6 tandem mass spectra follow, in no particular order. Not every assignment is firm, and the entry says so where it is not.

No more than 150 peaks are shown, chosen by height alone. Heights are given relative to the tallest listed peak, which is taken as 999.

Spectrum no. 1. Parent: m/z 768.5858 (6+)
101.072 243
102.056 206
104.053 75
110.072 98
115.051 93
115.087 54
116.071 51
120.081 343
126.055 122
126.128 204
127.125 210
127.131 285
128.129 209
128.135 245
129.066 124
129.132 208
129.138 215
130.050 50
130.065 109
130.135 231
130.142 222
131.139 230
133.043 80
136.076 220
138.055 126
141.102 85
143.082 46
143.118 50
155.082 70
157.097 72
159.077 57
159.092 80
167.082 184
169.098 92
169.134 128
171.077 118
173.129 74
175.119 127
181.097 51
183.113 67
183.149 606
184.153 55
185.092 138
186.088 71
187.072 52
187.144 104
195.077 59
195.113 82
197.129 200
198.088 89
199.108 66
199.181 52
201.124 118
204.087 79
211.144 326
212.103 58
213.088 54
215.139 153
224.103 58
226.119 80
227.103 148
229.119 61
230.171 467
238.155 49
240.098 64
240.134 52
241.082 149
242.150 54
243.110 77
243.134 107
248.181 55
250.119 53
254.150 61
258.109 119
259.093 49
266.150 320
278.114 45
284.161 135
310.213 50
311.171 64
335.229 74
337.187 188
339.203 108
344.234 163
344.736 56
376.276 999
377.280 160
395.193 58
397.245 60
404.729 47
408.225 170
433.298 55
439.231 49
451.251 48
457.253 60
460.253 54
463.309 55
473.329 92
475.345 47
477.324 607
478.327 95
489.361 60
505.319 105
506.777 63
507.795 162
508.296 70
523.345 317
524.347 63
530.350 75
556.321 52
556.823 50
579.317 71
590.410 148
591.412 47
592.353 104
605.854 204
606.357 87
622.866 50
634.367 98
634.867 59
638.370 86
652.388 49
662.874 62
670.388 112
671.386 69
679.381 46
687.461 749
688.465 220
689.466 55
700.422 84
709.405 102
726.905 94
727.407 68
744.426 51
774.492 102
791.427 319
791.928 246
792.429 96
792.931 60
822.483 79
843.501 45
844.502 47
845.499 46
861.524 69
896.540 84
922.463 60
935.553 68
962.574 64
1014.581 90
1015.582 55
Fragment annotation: no ion series assigned
Top candidate: unassigned
Measured neutral mass: 4605.471 Da

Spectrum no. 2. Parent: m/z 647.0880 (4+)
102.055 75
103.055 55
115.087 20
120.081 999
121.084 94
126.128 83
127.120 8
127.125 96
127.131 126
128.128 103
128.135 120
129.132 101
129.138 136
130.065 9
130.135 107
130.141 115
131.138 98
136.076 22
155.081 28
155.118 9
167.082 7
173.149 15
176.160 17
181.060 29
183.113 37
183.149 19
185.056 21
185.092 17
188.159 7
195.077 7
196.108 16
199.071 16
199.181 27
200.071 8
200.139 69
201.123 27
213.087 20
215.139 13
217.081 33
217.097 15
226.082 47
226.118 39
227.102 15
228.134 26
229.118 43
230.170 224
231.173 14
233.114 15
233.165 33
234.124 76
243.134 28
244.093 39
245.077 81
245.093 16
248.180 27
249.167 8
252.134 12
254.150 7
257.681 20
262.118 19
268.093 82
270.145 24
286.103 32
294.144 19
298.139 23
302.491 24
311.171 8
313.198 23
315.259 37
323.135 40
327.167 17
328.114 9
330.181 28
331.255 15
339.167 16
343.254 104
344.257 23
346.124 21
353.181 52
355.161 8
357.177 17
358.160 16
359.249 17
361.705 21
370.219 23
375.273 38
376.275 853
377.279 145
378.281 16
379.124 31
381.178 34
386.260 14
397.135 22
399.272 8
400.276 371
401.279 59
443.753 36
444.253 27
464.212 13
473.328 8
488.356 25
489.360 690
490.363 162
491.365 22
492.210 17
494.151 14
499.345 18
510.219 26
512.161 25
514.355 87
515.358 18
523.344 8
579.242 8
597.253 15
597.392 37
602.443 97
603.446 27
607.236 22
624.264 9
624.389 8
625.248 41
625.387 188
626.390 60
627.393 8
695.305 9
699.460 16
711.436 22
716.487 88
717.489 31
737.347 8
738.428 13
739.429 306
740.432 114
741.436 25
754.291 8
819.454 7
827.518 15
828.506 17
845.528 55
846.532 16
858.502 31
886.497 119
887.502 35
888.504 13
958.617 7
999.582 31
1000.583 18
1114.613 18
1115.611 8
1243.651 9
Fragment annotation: no ion series assigned
Top candidate: no reliable match
Measured neutral mass: 2584.323 Da

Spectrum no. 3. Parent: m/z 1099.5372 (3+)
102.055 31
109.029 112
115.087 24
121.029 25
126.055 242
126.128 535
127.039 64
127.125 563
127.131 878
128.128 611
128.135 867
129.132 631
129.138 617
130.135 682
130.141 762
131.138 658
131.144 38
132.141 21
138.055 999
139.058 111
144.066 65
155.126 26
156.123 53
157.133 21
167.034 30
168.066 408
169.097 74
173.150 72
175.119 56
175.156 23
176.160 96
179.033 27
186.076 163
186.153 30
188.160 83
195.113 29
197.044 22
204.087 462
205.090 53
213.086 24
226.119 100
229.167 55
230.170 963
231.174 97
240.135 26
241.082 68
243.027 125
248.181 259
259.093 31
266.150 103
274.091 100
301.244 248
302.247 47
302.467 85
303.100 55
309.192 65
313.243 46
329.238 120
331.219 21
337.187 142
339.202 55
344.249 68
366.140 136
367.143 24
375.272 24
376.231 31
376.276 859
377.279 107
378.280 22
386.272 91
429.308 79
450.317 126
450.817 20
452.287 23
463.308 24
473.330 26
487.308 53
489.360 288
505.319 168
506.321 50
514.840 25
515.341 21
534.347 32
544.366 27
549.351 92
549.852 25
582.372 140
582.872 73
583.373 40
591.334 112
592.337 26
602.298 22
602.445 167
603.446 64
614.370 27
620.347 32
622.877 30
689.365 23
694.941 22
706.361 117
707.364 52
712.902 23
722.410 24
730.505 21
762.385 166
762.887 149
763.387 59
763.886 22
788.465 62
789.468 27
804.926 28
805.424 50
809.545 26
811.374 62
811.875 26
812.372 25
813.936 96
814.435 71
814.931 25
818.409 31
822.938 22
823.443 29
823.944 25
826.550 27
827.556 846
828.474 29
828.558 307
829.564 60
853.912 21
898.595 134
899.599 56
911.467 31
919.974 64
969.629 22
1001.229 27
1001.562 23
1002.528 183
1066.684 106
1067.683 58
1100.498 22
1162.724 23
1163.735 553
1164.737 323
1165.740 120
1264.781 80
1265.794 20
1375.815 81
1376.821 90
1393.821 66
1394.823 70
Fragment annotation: no ion series assigned
Top candidate: no peptide assigned
Measured neutral mass: 3295.590 Da

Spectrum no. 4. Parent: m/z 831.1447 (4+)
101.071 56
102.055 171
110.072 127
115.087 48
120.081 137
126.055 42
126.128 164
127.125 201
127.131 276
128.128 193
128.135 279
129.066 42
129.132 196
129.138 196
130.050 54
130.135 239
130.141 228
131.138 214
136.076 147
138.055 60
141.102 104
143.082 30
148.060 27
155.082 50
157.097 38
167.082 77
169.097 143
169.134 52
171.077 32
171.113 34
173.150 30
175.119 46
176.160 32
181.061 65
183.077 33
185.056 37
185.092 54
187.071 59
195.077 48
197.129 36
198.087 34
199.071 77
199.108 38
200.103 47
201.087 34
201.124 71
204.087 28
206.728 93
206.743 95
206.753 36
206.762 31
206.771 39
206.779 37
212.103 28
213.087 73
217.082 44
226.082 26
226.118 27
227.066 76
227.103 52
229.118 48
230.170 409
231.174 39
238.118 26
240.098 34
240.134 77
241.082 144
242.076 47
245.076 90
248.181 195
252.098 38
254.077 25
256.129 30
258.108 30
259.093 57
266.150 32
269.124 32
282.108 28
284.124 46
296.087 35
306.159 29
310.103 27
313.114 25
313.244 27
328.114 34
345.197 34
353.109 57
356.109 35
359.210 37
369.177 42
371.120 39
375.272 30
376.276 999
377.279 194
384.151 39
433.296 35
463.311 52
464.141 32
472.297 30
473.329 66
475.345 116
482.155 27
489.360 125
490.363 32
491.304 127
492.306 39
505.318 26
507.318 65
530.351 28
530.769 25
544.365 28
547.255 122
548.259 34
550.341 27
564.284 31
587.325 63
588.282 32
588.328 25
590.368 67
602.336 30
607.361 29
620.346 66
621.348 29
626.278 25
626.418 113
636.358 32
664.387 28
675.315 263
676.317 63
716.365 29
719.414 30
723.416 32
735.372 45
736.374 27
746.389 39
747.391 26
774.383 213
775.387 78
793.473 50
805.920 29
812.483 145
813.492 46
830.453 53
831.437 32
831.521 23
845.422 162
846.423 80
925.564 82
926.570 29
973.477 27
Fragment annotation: no ion series assigned
Top candidate: none found
Measured neutral mass: 3320.550 Da

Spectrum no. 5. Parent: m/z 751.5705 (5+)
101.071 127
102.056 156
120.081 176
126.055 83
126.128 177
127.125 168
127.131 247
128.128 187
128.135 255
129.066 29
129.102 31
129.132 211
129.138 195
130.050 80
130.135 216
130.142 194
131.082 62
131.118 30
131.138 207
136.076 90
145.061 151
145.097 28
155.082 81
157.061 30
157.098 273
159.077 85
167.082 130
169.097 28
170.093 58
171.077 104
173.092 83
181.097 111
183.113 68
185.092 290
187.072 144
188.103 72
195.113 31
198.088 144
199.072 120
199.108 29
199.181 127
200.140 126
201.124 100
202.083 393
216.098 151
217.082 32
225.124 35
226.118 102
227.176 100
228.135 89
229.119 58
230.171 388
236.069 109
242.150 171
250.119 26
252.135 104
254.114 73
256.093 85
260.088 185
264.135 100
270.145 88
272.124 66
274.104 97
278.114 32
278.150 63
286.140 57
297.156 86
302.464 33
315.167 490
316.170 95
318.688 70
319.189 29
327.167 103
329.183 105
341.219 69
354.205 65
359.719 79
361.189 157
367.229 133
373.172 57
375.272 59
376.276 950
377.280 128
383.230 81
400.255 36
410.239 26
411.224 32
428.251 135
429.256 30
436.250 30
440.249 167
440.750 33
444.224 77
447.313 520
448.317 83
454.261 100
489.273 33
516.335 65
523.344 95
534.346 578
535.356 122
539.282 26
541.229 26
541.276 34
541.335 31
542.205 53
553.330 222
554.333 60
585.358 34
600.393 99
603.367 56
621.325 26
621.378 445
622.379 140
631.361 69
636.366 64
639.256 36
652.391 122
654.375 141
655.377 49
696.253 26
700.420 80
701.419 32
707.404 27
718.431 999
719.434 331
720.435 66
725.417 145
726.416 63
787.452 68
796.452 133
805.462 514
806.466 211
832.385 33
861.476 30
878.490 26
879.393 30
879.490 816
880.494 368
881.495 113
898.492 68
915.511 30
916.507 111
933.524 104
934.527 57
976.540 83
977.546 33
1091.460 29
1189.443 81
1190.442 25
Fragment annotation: no ion series assigned
Top candidate: not identified
Measured neutral mass: 3752.816 Da

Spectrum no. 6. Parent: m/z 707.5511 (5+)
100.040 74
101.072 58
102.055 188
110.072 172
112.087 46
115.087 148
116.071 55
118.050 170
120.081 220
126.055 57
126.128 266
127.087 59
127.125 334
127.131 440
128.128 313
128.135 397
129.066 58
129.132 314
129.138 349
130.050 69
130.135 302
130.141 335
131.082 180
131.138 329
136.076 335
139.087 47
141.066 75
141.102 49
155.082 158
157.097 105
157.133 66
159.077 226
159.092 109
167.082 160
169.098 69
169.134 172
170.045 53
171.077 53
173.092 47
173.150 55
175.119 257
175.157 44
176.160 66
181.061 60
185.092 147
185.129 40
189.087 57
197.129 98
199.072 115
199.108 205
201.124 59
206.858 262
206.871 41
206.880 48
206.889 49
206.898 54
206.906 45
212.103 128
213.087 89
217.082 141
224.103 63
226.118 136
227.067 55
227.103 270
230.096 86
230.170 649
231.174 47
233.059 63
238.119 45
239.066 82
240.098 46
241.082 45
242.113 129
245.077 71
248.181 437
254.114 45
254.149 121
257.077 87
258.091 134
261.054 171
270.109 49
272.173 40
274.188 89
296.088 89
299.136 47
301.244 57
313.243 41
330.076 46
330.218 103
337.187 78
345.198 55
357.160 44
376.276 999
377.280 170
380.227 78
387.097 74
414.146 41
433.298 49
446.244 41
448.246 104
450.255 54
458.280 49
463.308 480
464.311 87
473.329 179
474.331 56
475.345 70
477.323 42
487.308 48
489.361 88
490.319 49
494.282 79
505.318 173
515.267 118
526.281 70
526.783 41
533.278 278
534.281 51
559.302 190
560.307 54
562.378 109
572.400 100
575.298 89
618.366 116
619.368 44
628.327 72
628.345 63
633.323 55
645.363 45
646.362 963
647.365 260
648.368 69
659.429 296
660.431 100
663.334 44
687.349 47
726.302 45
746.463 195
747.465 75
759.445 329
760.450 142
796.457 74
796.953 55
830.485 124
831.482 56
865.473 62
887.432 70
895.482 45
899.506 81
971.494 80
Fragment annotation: no ion series assigned
Top candidate: unknown
Measured neutral mass: 3532.719 Da

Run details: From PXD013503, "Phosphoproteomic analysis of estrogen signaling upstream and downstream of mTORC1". The sample is from Homo sapiens. The study examines how estrogen signaling in breast cancer cells acts upstream and downstream of mTORC1 by comparing phosphoproteomes of cells treated with estrogen alone or with estrogen plus the mTOR inhibitor rapamycin. The samples were TMT-labelled and pooled, and each run holds all conditions mixed. MS used: Q Exactive.